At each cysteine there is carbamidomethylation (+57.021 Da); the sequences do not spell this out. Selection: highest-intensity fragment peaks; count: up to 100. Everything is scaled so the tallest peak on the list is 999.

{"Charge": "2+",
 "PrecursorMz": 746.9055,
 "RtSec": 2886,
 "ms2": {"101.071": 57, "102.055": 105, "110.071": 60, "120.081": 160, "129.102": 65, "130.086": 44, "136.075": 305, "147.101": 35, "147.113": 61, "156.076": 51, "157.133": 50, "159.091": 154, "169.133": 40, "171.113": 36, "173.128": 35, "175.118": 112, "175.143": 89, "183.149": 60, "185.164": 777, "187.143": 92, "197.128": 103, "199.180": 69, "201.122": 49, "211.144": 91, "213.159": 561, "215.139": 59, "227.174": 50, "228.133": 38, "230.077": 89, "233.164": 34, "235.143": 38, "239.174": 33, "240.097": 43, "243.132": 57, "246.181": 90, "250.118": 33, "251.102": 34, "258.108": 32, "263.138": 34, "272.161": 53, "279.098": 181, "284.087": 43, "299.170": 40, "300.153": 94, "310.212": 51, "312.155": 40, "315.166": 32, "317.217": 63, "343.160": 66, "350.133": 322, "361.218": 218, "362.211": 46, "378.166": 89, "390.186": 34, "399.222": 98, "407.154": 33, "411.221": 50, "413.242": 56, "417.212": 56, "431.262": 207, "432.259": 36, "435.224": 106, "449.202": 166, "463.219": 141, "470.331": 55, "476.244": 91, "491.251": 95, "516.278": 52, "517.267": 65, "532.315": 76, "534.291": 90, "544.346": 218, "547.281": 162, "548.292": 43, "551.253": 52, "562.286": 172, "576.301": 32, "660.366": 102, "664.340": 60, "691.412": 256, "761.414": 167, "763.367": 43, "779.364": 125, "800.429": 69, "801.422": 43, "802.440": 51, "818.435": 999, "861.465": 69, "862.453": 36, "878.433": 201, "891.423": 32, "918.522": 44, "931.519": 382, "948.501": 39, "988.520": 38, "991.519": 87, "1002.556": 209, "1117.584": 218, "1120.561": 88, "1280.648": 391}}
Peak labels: 175.118 = y1+, 361.218 = y3+, 476.244 = y4+, 547.281 = y5+, 660.366 = y6+, 761.414 = y7+, 818.435 = y8+, 931.519 = y9+, 1002.556 = y10+, 1117.584 = y11+, 1280.648 = y12+, 213.159 = b2+, 491.251 = b4+, 562.286 = b5+, 800.429 = y8-H2O+, 185.164 = a2+, 534.291 = a5+, 171.113 = int IG, 187.143 = int TL-CO, 197.128 = int TL-H2O, 215.139 = int TL, 235.143 = int VY-CO, 251.102 = int YD-CO, 263.138 = int VY, 272.161 = int IGT, 279.098 = int YD, 300.153 = int DAI, 350.133 = int YDA, 378.166 = int VYD, 449.202 = int VYDA, 463.219 = int YDAI, 136.075 = immonium Y
Call: IVYDAIGTLADSVR
P(correct): 99%
Monoisotopic mass: 1491.7933 Da; Error: +2.1 ppm; Explained intensity: 59%; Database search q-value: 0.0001; Residues the ladder does not order: I1-V2, S12-V13

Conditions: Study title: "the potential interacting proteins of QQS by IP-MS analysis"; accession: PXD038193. In terms of species, the sample is from Arabidopsis thaliana. The study looks for proteins that interact with QQS in Arabidopsis anthers at flower stages 12-15. Anthers from plants overexpressing tagged QQS (35S:QQS-Flag or 35S:QQS-GFP) and from wild type were immunoprecipitated with anti-FLAG or anti-GFP and analysed by MS. Wild type serves as the background control for each tag. Conditions of this sample: material: anthers; time: flower stage 12-15; genotype: QQS overexpression (35S:QQS-GFP); extract: anti-GFP immunoprecipitation. The digest was prepared with trypsin. Run on LTQ, fragmented with HCD.